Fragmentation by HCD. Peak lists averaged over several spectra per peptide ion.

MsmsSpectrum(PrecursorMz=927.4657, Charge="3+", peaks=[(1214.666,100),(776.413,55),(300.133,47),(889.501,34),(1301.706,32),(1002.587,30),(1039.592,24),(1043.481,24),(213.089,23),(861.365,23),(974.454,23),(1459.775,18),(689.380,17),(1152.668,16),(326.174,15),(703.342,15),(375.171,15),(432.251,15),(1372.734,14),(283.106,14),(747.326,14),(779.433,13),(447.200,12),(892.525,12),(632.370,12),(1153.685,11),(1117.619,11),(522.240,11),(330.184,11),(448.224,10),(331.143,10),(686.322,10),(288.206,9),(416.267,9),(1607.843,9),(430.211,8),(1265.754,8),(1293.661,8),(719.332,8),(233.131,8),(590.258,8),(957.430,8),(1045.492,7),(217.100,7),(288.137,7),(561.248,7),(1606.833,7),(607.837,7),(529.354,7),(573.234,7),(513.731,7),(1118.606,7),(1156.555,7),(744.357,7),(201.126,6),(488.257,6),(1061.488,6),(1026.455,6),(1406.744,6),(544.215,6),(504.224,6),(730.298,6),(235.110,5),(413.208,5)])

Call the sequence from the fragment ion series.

The uncharged mass of the precursor at m/z 927.4657 (3+) is 2779.375 Da.

In the y series, reading runs from the C-terminus and begins at water plus a proton (19.018):
y2 288.206: +269.188 = possibly L/I + R (order not shown)
y3 416.267: +128.061 = Q
y4 529.354: +113.087 = L/I
y? 689.380: +160.026 = possibly C + G (order not shown)
y? 776.413: +87.033 = S
y? 889.501: +113.088 = L/I
y? 1002.587: +113.086 = L/I
y? 1117.619: +115.032 = D
y? 1214.666: +97.047 = P
y? 1301.706: +87.040 = S
y? 1372.734: +71.028 = A
y? 1459.775: +87.041 = S
y? 1606.833: +147.058 = F
Beyond the last y ion, up to the whole peptide (MH+): 1173.55 = an open gap

Here is the b series, read from the N-terminus and starting from a proton (1.007):
b? 300.133: +299.126 = an open gap
b? 447.200: +147.067 = F
b? 504.224: +57.024 = G
b? 561.248: +57.024 = G
b? 747.326: +186.078 = W
b? 861.365: +114.039 = N
b? 974.454: +113.089 = L/I
b? 1061.488: +87.034 = S

b 1061.488 plus y 1606.833 differs from the neutral mass plus two protons by 113.07 = L/I

Together the steps give [299.126 Da]FGGWNLSLFSASPDLLS[160.026 Da]LQ[269.188 Da], with each open stretch written as its mass. Mass does not tell L from I, so L stands for either.

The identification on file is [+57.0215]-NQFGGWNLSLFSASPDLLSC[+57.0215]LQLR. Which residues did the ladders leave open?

299.126: [+57.0215]-NQ, 299.123 by calculation
160.026: C[+57.0215], 160.031 by calculation
269.188: LR, 269.185 by calculation
Its calculated mass is 2779.375 Da, and the precursor gives 2779.375.

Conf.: 0.99
Assignments: internal-LS at 201.126 | internal-PD at 213.089 | internal-FS-H2O at 217.100 | internal-FS at 235.110 | b(2)-NH3 at 283.106 | y(2) at 288.206 | b(2) at 300.133 | internal-PDL at 326.174 | internal-SPDL at 413.208 | y(3) at 416.267 | b(3) at 447.200 | b(4) at 504.224 | y(4) at 529.354 | b(5)-NH3 at 544.215 | b(5) at 561.248 | y(10)(2+) at 607.837 | internal-PDLLSC[+57.0215] at 686.322 | y(5) at 689.380 | a(6) at 719.332 | b(6)-NH3 at 730.298 | b(6) at 747.326 | y(6) at 776.413 | b(7) at 861.365 | y(7) at 889.501 | b(8)-NH3 at 957.430 | b(8) at 974.454 | y(8) at 1002.587 | b(9)-H2O at 1043.481 | b(9) at 1061.488 | y(9) at 1117.619 | y(9) isotope at 1118.606 | b(10)-H2O at 1156.555 | y(10) at 1214.666 | y(11) at 1301.706 | y(12) at 1372.734 | y(13) at 1459.775 | y(14) at 1606.833 | y(14) isotope at 1607.843